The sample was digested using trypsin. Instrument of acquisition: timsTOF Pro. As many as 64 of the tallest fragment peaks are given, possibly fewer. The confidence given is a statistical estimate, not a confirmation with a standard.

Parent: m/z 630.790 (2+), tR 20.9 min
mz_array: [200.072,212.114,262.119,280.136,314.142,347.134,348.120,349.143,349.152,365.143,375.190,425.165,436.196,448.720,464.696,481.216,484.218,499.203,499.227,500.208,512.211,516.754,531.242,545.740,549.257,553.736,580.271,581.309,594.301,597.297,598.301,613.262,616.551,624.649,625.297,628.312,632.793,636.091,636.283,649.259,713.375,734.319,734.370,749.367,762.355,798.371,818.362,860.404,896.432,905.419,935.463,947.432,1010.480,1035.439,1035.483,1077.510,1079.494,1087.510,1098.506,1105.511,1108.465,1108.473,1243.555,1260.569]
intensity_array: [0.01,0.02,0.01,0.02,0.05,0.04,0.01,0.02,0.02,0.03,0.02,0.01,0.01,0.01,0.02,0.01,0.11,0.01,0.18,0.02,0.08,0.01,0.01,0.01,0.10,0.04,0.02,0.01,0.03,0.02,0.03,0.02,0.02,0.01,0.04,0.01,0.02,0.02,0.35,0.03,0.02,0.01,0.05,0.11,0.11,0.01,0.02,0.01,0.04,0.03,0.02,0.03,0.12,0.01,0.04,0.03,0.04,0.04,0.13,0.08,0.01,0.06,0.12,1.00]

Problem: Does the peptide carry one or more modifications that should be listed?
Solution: No, none to report.

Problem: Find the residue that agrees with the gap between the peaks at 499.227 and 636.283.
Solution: The match is histidine (H): gap 137.056, residue mass 137.059.

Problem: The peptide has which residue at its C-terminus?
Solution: That is histidine (H).

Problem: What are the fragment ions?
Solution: 314.14 y3, 499.23 y5, 636.28 y6, 749.37 y7, 375.19 y7 2+, 896.43 y8, 448.72 y8 2+, 1010.48 y9, 549.26 y10 2+, 365.14 b3, 512.21 b4, 625.30 b5, 762.36 b6, 947.43 b8, 1105.51 b10, 481.22 y5-H2O, 1079.49 y10-H2O, 347.13 b3-H2O, 348.12 b3-NH3, 1087.51 b10-H2O, 484.22 a4, 1077.51 a10, 1260.57 parent, 262.12 internal NF, 349.15 internal SNF

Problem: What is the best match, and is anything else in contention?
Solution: {"YSNFLHGQSAH": "99%"}

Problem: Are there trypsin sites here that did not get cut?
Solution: No site was missed.